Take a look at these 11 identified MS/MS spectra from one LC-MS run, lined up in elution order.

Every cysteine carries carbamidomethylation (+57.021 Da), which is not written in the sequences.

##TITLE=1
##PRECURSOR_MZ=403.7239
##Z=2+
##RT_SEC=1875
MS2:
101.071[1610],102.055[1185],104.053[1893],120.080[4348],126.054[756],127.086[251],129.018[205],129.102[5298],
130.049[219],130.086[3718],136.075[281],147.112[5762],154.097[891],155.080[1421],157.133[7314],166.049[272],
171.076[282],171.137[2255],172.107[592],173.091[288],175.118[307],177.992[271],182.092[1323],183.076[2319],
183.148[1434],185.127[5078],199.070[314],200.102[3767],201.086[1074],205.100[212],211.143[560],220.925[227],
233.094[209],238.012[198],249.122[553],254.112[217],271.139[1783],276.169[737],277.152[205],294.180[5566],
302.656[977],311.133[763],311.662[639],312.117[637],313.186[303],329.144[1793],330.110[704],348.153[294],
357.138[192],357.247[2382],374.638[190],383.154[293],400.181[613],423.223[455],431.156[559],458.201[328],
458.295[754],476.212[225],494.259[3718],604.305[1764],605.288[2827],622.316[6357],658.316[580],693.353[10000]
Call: IAQAEFK
Estimated confidence: confident
Competing matches: none in contention
Mods: none
Monoisotopic mass: 805.4334 Da
Precursor mass error: -0.2 ppm
Marked peaks:
147.112 → y1 +K
294.180 → y2 +F
423.223 → y3 +E
494.259 → y4 +A
622.316 → y5 +Q
311.662 → y5²⁺
693.353 → y6 +A
185.127 → b2 +IA
313.186 → b3 +Q
129.102 → y1-H2O
130.086 → y1-NH3
276.169 → y2-H2O
277.152 → y2-NH3
604.305 → y5-H2O
605.288 → y5-NH3
302.656 → y5-H2O²⁺
157.133 → a2
172.107 → internal AQ-CO
173.091 → internal AE-CO
183.076 → internal AE-H2O
200.102 → internal AQ
201.086 → internal AE
271.139 → internal AQA
311.133 → internal QAE-H2O
329.144 → internal QAE
348.153 → internal AEF
400.181 → internal AQAE
476.212 → internal QAEF
101.071 → imm. Q
102.055 → imm. E
120.080 → imm. F

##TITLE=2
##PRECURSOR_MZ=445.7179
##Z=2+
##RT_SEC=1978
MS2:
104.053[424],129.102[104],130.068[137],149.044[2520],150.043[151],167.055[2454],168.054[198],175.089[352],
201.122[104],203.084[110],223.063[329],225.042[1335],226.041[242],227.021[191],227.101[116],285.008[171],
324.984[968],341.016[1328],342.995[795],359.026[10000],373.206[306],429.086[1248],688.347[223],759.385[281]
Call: MADLSPEK
Estimated confidence: probable
Competing matches: none in contention
Mods: none
Monoisotopic mass: 889.4215 Da
Precursor mass error: -0.3 ppm
Marked peaks:
373.206 → y3 +PEK
688.347 → y6 +DLS
759.385 → y7 +A
203.084 → b2 +MA
129.102 → y1-H2O
175.089 → a2
104.053 → imm. M

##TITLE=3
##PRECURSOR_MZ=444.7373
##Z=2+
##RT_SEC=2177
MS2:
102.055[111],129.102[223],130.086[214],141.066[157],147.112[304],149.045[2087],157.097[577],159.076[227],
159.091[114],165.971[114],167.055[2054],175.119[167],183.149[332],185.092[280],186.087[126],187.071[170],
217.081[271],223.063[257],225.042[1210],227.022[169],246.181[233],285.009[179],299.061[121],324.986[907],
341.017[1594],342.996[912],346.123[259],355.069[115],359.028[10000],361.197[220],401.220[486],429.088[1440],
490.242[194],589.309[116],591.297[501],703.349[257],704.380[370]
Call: SPITDEVK
Estimated confidence: probable
Competing matches: none in contention
Mods: none
Monoisotopic mass: 887.4600 Da
Precursor mass error: +0.0 ppm
Marked peaks:
147.112 → y1 +K
246.181 → y2 +V
591.297 → y5 +TDE
704.380 → y6 +I
401.220 → y7²⁺ +P
185.092 → b2 +SP
129.102 → y1-H2O
130.086 → y1-NH3
157.097 → a2
102.055 → imm. E

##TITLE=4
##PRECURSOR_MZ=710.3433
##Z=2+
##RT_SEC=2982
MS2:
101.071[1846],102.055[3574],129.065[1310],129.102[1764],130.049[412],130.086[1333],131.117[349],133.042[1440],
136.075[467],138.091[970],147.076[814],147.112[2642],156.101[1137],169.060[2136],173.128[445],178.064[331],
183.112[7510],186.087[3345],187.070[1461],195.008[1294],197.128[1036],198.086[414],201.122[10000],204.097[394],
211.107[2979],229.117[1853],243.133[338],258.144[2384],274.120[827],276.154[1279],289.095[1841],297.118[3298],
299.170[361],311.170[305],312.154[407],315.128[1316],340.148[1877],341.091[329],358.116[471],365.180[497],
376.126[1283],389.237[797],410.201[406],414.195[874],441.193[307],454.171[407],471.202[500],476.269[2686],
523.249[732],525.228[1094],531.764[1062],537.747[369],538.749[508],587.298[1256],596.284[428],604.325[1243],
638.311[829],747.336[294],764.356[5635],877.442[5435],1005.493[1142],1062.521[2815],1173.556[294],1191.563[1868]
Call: EVEGQLCQSLEK
Estimated confidence: confident
Competing matches: none in contention
Mods: only the fixed ones
Monoisotopic mass: 1418.6711 Da
Precursor mass error: +0.6 ppm
Marked peaks:
147.112 → y1 +K
276.154 → y2 +E
389.237 → y3 +L
476.269 → y4 +S
604.325 → y5 +Q
764.356 → y6 +C
877.442 → y7 +L
1005.493 → y8 +Q
1062.521 → y9 +G
531.764 → y9²⁺
1191.563 → y10 +E
596.284 → y10²⁺
229.117 → b2 +EV
129.102 → y1-H2O
130.086 → y1-NH3
258.144 → y2-H2O
587.298 → y5-NH3
747.336 → y6-NH3
523.249 → y9-NH3²⁺
1173.556 → y10-H2O
211.107 → b2-H2O
340.148 → b3-H2O
525.228 → b5-H2O
638.311 → b6-H2O
102.055 → a1
201.122 → a2
169.060 → internal EG-H2O
186.087 → internal GQ
187.070 → internal EG
243.133 → internal LE
274.120 → internal LC
289.095 → internal CQ
297.118 → internal EGQ-H2O
299.170 → internal GQL
315.128 → internal EGQ
358.116 → internal CQS-H2O
376.126 → internal CQS
414.195 → internal VEGQ
101.071 → imm. Q
133.042 → imm. C(cam)

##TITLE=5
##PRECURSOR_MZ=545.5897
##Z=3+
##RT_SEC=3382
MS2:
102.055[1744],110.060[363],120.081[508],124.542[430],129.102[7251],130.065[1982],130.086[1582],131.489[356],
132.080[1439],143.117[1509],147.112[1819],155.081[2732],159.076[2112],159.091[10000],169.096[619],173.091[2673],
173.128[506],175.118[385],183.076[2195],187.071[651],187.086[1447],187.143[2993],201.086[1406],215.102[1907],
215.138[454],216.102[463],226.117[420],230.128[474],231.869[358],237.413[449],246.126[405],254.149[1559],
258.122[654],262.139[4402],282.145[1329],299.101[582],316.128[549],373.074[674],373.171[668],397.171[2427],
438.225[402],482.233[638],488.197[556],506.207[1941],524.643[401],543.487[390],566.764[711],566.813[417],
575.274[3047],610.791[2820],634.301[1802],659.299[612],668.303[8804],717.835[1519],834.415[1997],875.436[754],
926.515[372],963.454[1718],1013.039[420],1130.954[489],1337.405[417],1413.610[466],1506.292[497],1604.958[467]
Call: EAVDAWESIKEDDK
Estimated confidence: confident
Competing matches: none in contention
Mods: none
Monoisotopic mass: 1633.7471 Da
Precursor mass error: +0.1 ppm
Marked peaks:
147.112 → y1 +K
262.139 → y2 +D
506.207 → y4 +ED
634.301 → y5 +K
834.415 → y7 +SI
963.454 → y8 +E
482.233 → y8²⁺
575.274 → y9²⁺ +W
610.791 → y10²⁺ +A
668.303 → y11²⁺ +D
717.835 → y12²⁺ +V
201.086 → b2 +EA
129.102 → y1-H2O
130.086 → y1-NH3
488.197 → y4-H2O
566.764 → y9-NH3²⁺
659.299 → y11-H2O²⁺
183.076 → b2-H2O
282.145 → b3-H2O
397.171 → b4-H2O
102.055 → a1
173.091 → a2
159.076 → internal DA-CO
187.071 → internal DA
215.102 → internal VD
230.128 → internal AW-CO
258.122 → internal AW
316.128 → internal WE
373.171 → internal KED
159.091 → imm. W

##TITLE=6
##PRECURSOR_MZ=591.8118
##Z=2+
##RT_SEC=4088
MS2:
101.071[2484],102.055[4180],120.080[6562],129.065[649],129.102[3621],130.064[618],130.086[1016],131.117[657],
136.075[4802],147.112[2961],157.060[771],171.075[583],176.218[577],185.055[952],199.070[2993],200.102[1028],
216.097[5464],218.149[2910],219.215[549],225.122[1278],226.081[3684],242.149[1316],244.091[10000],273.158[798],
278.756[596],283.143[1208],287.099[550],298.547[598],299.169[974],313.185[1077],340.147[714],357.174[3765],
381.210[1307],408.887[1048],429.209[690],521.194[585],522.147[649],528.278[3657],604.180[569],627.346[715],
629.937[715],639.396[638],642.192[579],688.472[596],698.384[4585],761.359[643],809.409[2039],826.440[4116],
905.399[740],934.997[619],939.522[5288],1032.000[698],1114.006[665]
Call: NELQAVFYAK
Estimated confidence: confident
Competing matches: none in contention
Mods: none
Monoisotopic mass: 1181.6081 Da
Precursor mass error: +0.8 ppm
Marked peaks:
147.112 → y1 +K
218.149 → y2 +A
381.210 → y3 +Y
528.278 → y4 +F
627.346 → y5 +V
698.384 → y6 +A
826.440 → y7 +Q
939.522 → y8 +L
244.091 → b2 +NE
357.174 → b3 +L
129.102 → y1-H2O
130.086 → y1-NH3
809.409 → y7-NH3
226.081 → b2-H2O
340.147 → b3-NH3
216.097 → a2
200.102 → internal QA
242.149 → internal LQ
299.169 → internal QAV
313.185 → internal LQA
101.071 → imm. Q
102.055 → imm. E
120.080 → imm. F
136.075 → imm. Y

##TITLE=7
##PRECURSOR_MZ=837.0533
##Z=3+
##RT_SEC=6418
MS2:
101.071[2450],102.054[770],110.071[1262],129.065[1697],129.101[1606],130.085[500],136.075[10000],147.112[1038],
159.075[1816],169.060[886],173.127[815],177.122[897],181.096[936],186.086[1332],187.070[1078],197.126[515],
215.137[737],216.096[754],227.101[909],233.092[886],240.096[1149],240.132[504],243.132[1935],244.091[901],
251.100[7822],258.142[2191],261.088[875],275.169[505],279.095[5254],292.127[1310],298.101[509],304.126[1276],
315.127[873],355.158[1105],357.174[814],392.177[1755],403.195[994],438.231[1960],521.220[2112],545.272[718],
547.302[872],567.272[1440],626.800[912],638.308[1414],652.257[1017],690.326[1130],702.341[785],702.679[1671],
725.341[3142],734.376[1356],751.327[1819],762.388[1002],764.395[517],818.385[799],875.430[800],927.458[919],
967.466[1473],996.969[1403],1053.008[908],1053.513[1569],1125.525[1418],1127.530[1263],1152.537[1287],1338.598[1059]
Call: DYIEMVYGTVGEGQELSAEYQK
Estimated confidence: confident
Competing matches: none in contention
Mods: none
Monoisotopic mass: 2508.1366 Da
Precursor mass error: +0.6 ppm
Marked peaks:
147.112 → y1 +K
275.169 → y2 +Q
438.231 → y3 +Y
567.272 → y4 +E
638.308 → y5 +A
725.341 → y6 +S
967.466 → y8 +EL
1152.537 → y10 +GQ
1338.598 → y12 +GE
279.095 → b2 +DY
392.177 → b3 +I
521.220 → b4 +E
652.257 → b5 +M
751.327 → b6 +V
129.101 → y1-H2O
130.085 → y1-NH3
258.142 → y2-NH3
251.100 → a2
159.075 → internal GT
169.060 → internal GE-H2O
186.086 → internal GQ
187.070 → internal GE
215.137 → internal IE-CO
233.092 → internal EM-CO
243.132 → internal IE
244.091 → internal GEG
261.088 → internal EM
292.127 → internal YQ
315.127 → internal EGQ
101.071 → imm. Q
102.054 → imm. E
136.075 → imm. Y

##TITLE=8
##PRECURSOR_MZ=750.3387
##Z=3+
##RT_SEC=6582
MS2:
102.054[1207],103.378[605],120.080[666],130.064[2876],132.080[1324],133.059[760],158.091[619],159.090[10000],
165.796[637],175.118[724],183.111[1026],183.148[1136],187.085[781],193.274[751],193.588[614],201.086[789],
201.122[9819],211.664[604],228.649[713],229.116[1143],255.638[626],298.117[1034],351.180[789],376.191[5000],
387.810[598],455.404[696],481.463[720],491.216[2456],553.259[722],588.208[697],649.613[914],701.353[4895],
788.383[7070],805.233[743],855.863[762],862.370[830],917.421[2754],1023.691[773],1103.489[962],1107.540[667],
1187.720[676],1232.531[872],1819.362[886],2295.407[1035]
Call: DIDSTWAEVEWESPLDGGSR
Estimated confidence: probable
Competing matches: none in contention
Mods: none
Monoisotopic mass: 2247.9920 Da
Precursor mass error: +1.0 ppm
Marked peaks:
175.118 → y1 +R
376.191 → y4 +GGS
491.216 → y5 +D
701.353 → y7 +PL
351.180 → y7²⁺
788.383 → y8 +S
917.421 → y9 +E
1103.489 → y10 +W
1232.531 → y11 +E
229.116 → b2 +DI
158.091 → y1-NH3
201.122 → a2
201.086 → internal AE
102.054 → imm. E
159.090 → imm. W

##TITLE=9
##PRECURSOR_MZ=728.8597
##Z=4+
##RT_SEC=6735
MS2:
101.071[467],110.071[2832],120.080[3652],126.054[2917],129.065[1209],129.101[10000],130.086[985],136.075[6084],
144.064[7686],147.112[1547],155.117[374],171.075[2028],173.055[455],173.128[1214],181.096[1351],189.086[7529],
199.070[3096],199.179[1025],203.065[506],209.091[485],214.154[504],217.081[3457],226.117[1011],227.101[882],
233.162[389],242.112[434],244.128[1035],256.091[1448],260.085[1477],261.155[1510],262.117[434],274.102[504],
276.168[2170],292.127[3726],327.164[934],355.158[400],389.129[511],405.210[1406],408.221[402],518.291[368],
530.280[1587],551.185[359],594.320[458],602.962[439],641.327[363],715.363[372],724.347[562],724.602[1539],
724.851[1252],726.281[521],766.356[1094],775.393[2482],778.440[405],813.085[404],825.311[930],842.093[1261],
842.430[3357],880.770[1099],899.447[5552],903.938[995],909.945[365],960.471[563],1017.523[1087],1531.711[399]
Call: DTGDSLYQIIFKPEMDGSHAISVFNK
Estimated confidence: confident
Competing matches: none in contention
Mods: none
Monoisotopic mass: 2911.4062 Da
Precursor mass error: +1.2 ppm
Marked peaks:
147.112 → y1 +K
261.155 → y2 +N
408.221 → y3 +F
594.320 → y5 +SV
778.440 → y7 +AI
530.280 → y10²⁺ +GSH
1531.711 → y14
766.356 → y14²⁺
903.938 → y16²⁺ +FK
602.962 → y16³⁺
960.471 → y17²⁺ +I
775.393 → y20³⁺ +YQI
813.085 → y21³⁺ +L
842.093 → y22³⁺ +S
899.447 → y24³⁺ +GD
217.081 → b2 +DT
274.102 → b3 +G
389.129 → b4 +D
129.101 → y1-H2O
130.086 → y1-NH3
244.128 → y2-NH3
199.070 → b2-H2O
256.091 → b3-H2O
189.086 → a2
724.347 → p-H2O⁴⁺
724.602 → p-NH3⁴⁺
173.055 → internal GD
203.065 → internal DS
209.091 → internal PE-H2O
227.101 → internal PE
260.085 → internal GDS
262.117 → internal FN
276.168 → internal FK
292.127 → internal YQ
405.210 → internal LYQ
518.291 → internal LYQI
101.071 → imm. Q
110.071 → imm. H
120.080 → imm. F
136.075 → imm. Y
724.851 → p-NH3⁴⁺+i
842.430 → y22³⁺+i

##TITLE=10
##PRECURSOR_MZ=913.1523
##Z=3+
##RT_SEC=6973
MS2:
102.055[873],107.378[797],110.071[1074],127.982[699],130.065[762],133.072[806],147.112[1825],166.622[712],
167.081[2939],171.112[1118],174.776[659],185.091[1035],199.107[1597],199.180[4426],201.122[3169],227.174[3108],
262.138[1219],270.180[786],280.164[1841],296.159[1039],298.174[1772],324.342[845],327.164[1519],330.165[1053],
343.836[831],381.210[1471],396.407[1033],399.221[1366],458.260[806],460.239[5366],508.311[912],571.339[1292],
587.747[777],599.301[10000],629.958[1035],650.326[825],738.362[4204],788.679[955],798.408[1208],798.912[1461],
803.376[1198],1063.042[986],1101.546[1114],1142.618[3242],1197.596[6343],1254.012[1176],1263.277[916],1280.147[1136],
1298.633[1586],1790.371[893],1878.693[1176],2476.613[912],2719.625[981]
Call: LISGSLITDLEPSITPPTVIDDPTDK
Estimated confidence: probable
Competing matches: none in contention
Mods: none
Monoisotopic mass: 2736.4321 Da
Precursor mass error: +1.1 ppm
Marked peaks:
147.112 → y1 +K
262.138 → y2 +D
460.239 → y4 +PT
803.376 → y7 +IDD
1197.596 → y11
599.301 → y11²⁺
1298.633 → y12 +T
798.408 → y15²⁺ +PSI
227.174 → b2 +LI
458.260 → b5 +SGS
571.339 → b6 +L
1142.618 → b11
199.180 → a2
167.081 → internal PS-H2O
171.112 → internal TP-CO
185.091 → internal PS
199.107 → internal TP
201.122 → internal IS
280.164 → internal PSI-H2O
296.159 → internal TPP
298.174 → internal PSI
330.165 → internal ITD
399.221 → internal PSIT
508.311 → internal PPTVI
102.055 → imm. E
798.912 → y15²⁺+i

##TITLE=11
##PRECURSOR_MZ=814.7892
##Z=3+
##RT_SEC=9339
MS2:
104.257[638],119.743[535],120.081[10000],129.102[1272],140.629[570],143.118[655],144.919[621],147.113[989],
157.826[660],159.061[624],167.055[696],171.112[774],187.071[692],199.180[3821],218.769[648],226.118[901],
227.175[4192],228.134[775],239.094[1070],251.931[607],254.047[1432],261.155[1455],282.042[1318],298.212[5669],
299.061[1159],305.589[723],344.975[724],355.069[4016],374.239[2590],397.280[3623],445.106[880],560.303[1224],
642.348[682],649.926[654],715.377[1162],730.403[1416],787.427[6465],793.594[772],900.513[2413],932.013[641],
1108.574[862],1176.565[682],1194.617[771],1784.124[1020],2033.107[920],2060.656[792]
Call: IIAVIGDEDTVVGFLLGGIGELNK
Estimated confidence: probable
Competing matches: none in contention
Mods: none
Monoisotopic mass: 2441.3417 Da
Precursor mass error: +1.6 ppm
Marked peaks:
147.113 → y1 +K
261.155 → y2 +N
374.239 → y3 +L
560.303 → y5 +GE
730.403 → y7 +GI
787.427 → y8 +G
900.513 → y9 +L
227.175 → b2 +II
298.212 → b3 +A
397.280 → b4 +V
129.102 → y1-H2O
199.180 → a2
143.118 → internal AV-CO
171.112 → internal AV
187.071 → internal GE
228.134 → internal LN
120.081 → imm. F

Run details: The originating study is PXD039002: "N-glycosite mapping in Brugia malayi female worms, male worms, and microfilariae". Sample origin: Brugia malayi. Conditions of this sample: material: whole worms; time: adult female; treatment: PNGase F deglycosylation in 18O water; extract: total tryptic peptides (no enrichment). Enzyme: trypsin. The instrument was Q Exactive, and the fragmentation method was HCD.